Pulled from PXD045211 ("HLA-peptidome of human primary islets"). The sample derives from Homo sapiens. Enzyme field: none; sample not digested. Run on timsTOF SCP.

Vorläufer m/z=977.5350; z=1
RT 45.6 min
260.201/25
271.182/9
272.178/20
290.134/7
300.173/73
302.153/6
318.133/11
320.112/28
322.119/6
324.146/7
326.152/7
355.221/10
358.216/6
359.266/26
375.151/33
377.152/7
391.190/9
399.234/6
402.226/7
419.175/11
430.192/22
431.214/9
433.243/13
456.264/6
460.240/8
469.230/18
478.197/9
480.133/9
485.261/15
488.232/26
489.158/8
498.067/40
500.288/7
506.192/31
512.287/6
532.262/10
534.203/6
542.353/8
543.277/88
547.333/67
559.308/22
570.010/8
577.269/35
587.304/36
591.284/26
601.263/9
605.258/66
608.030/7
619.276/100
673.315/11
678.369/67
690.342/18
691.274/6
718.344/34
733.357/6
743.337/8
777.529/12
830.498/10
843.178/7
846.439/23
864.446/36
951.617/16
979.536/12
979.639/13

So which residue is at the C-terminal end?
The residue is leucine or isoleucine (L/I).

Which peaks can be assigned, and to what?
260.201: y2 +KI, 359.266: y3 +V, 547.333: y5 +GM, 678.369: y6 +M, 864.446: y7 +W, 300.173: b2 +IW, 431.214: b3 +M, 488.232: b4 +G, 619.276: b5 +M, 718.344: b6 +V, 846.439: b7 +K, 601.263: b5-H2O, 272.178: a2, 460.240: a4, 591.284: a5, 690.342: a6, 320.112: internal MGM, 375.151: internal WMG, 419.175: internal MGMV, 506.192: internal WMGM

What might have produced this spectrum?
IWMGMVKI (99%)